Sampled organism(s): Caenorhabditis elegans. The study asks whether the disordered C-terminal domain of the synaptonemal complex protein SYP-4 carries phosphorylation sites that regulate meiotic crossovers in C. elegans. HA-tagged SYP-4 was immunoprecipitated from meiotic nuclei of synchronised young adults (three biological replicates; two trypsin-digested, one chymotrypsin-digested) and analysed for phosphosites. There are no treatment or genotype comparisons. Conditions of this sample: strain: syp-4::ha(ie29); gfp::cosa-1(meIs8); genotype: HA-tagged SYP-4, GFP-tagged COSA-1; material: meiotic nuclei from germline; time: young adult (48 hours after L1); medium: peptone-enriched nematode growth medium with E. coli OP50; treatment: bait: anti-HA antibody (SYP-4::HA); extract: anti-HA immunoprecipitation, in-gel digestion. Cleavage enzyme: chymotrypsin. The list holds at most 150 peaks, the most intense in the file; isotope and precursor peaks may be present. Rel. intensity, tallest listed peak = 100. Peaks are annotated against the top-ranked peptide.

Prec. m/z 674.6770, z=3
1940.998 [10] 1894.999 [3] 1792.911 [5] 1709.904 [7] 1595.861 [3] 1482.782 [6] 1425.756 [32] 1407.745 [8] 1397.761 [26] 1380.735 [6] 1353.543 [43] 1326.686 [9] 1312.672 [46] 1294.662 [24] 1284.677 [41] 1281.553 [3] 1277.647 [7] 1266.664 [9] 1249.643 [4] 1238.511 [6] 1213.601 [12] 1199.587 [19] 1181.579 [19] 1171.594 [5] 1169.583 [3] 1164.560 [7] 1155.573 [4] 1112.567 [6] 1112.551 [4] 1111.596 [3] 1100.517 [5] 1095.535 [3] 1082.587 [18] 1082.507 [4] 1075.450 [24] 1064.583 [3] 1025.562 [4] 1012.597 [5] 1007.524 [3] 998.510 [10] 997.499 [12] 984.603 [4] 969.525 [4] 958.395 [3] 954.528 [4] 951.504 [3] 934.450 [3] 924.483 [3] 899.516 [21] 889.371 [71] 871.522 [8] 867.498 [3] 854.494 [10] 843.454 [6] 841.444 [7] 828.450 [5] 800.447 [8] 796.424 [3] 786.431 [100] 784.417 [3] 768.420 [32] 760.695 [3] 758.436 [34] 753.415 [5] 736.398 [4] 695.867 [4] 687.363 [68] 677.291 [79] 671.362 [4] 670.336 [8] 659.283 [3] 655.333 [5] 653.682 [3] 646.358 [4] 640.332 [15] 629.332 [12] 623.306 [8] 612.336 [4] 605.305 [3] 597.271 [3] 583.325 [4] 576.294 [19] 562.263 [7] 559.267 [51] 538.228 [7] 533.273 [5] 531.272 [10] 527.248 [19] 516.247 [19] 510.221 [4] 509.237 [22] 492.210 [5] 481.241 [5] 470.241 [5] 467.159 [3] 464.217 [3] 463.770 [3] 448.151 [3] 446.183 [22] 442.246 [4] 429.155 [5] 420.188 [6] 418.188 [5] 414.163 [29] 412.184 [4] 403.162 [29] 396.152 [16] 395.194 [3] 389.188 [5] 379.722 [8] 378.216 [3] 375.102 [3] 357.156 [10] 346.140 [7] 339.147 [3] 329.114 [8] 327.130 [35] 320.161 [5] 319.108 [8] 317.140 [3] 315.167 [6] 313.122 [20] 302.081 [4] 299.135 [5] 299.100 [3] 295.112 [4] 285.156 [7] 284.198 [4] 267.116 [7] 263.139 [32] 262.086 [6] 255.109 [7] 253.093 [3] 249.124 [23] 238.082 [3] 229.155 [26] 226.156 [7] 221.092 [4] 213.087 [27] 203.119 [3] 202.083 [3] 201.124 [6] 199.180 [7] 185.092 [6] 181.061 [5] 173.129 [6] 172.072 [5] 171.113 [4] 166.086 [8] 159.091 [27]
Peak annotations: 166.086: y1, 313.122: y2, 597.271: y5, 317.140: b2, 446.183: b3, 559.267: b4, 687.363: b5, 786.431: b6, 442.246: b7(2+), 1112.551: b9, 1199.587: b10, 1312.672: b11, 1425.756: b12, 1595.861: b14, 1709.904: b15, 249.124: y2-CH4SO, 295.112: y2-H2O, 420.188: y4-CH4SO, 467.159: y4-NH3, 533.273: y5-CH4SO, 646.358: y6-CH4SO, 429.155: b3-NH3, 670.336: b5-NH3, 768.420: b6-H2O, 1095.535: b9-NH3, 1181.579: b10-H2O, 1294.662: b11-H2O, 1407.745: b12-H2O, 418.188: a3, 531.272: a4, 758.436: a6, 1171.594: a10, 1284.677: a11, 1397.761: a12, 284.198: int. IIG, 285.156: int. IGN, 315.167: int. NSI, 319.108: int. GNM[Oxidation], 327.130: int. PDN, 403.162: int. C[Carbamidomethyl]EI, 414.163: int. PDNS, 527.248: int. PDNSI, 640.332: int. PDNSII
Peptide: RC[Carbamidomethyl]EIKVPDNSIIIGNM[Oxidation]F
Confidence: 99%
Also possible: none in contention
Modified residues: carbamidomethylation on C2 and oxidation on M16 | Molecular formula: C87H144N24O27S2 | Calculated mass: 2021.0074 Da | Precursor error: +0.9 ppm | Bonds covered: 13 of 16 | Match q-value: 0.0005 | Taxon: Caenorhabditis elegans